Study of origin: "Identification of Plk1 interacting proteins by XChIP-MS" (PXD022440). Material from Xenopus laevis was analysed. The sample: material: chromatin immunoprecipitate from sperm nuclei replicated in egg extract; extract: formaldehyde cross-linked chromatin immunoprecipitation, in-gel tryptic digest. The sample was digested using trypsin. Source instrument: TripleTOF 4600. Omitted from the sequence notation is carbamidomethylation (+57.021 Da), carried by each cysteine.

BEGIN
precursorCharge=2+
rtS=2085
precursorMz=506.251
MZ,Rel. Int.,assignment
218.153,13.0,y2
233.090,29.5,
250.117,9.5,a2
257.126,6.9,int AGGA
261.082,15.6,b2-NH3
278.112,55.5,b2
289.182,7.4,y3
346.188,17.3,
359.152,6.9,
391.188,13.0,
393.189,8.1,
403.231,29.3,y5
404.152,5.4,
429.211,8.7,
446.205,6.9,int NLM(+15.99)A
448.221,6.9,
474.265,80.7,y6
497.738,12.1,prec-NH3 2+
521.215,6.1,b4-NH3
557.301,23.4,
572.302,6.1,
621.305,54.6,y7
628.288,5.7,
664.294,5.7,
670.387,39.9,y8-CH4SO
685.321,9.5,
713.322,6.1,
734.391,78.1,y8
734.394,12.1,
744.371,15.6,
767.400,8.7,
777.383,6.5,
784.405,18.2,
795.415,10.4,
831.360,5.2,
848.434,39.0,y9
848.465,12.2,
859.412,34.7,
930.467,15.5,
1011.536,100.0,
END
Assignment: YNLM(+15.99)AGGAAK 99%
Modified residues: oxidation on M4
Chemical formula: C43H70N12O14S
Share of listed intensity explained: 54%
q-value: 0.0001
Measured neutral mass: 1010.487 Da